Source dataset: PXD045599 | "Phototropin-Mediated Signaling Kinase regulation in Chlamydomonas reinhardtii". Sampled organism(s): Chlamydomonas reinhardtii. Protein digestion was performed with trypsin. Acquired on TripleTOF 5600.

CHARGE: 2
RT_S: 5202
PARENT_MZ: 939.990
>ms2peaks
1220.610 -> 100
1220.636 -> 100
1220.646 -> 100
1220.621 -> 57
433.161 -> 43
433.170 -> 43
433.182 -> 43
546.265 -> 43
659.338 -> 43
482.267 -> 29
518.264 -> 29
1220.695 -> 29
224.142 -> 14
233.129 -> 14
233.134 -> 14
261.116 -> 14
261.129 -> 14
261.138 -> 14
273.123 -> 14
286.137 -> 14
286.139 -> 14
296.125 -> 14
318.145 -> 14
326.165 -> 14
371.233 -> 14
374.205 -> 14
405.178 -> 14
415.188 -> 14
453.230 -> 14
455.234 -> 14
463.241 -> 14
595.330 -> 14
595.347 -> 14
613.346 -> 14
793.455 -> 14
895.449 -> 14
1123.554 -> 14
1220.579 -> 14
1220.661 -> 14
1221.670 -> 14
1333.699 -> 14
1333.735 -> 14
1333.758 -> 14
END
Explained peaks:
mz,ion
895.449,y7
1123.554,y9 +VE
1220.621,y10 +P
1333.699,y11 +I
261.129,b2 +M[Oxidation]I
318.145,b3 +G
433.170,b4 +D
546.265,b5 +I
659.338,b6 +I
273.123,y2-NH3
595.347,b6-CH4SO
233.134,a2
405.178,a4
518.264,a5
286.139,internal-IGD
Interpretation: M[Oxidation]IGDIIPVEITVYEDR - 0.90
Bonds covered: 7 of 15
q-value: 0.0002
Species: Chlamydomonas reinhardtii
Measured neutral mass: 1877.965 Da